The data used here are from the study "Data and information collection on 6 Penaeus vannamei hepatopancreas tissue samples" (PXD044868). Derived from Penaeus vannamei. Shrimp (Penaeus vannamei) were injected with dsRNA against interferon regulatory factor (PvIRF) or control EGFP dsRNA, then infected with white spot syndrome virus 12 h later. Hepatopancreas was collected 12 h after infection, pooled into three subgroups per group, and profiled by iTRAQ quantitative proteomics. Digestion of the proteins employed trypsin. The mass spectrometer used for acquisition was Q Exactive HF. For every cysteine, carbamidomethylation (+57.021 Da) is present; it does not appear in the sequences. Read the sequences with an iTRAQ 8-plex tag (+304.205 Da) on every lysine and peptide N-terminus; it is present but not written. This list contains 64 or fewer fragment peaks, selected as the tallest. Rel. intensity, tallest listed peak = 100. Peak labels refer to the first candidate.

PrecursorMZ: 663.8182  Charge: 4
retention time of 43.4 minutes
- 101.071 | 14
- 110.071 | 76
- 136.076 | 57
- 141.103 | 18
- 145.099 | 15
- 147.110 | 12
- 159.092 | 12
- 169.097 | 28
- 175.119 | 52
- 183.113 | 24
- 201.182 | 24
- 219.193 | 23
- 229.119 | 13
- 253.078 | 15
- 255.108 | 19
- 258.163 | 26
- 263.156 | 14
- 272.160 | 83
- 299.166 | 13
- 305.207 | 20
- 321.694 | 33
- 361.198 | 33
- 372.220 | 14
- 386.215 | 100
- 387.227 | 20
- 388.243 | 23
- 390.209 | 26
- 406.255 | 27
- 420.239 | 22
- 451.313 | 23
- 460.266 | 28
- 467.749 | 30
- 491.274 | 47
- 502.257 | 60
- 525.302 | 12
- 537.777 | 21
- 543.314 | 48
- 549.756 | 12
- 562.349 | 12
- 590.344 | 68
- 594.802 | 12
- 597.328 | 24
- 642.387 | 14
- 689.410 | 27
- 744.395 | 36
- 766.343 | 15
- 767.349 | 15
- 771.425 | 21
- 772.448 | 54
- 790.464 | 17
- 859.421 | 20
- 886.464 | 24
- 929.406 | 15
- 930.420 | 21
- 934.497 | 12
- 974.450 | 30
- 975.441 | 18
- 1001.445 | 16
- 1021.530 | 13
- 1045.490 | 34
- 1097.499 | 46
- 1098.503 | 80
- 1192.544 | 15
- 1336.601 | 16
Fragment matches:
m/z 175.12: y1 +R
m/z 361.20: y2 +W
m/z 460.27: y3 +V
m/z 597.33: y4 +H
m/z 299.17: y4++
m/z 744.40: y5 +F
m/z 859.42: y6 +D
m/z 974.45: y7 +D
m/z 1045.49: y8 +A
m/z 1192.54: y9 +F
m/z 1336.60: y11 +GS
m/z 406.26: b1 +T
m/z 543.31: b2 +H
m/z 272.16: b2++
m/z 642.39: b3 +V
m/z 321.69: b3++
m/z 771.43: b4 +E
m/z 386.22: b4++
m/z 934.50: b5 +Y
m/z 467.75: b5++
m/z 502.26: b6++ +S[Dehydrated]
m/z 537.78: b7++ +A
m/z 594.80: b8++ +N
m/z 525.30: b2-H2O
m/z 263.16: b2-H2O++
m/z 229.12: int VE
m/z 255.11: int S[Dehydrated]AN
m/z 101.07: immonium Q
m/z 110.07: immonium H
m/z 136.08: immonium Y
m/z 159.09: immonium W
Suggested sequence: THVEYS[Dehydrated]ANQGSFADDFHVWR (fairly confident)
Cleavages seen: 18 of 19
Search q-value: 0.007
Order not fixed by the main ion series: G10-S11